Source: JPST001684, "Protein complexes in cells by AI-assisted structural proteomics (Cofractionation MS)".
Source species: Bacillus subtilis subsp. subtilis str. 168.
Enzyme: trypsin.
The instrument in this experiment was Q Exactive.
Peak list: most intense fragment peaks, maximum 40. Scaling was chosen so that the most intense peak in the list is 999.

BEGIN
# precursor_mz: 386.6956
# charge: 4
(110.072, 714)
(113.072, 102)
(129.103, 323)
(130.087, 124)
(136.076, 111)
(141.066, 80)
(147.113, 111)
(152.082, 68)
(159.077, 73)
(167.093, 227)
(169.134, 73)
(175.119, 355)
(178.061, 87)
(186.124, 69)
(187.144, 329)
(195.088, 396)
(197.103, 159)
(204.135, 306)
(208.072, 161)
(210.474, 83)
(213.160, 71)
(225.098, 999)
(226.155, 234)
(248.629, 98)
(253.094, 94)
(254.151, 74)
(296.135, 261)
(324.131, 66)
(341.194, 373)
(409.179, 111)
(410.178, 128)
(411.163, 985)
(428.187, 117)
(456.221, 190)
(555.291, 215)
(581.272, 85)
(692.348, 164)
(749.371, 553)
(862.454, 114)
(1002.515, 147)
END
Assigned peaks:
147.113: y1+ +K
204.135: y2+ +G
341.194: y3+ +H
456.221: y4+ +D
555.291: y5+ +V
692.348: y6+ +H
749.371: y7+ +G
862.454: y8+ +I
225.098: b2+ +SH
296.135: b3+ +A
411.163: b4+ +N(+0.98)
581.272: b6+ +IG
129.103: y1-H2O+
130.087: y1-NH3+
186.124: y2-H2O+
1002.515: y10-H2O+
197.103: a2+
141.066: GT-H2O internal
159.077: GT internal
167.093: GH-CO internal
195.088: GH internal
253.094: DH internal
324.131: HAN(+0.98) internal
110.072: imm. H
Possible peptides:
1) SHAN(+0.98)IGTIGHVDHGK: 98%
Monoisotopic mass: 1542.7539 Da
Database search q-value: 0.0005
Protein's organism: Bacillus subtilis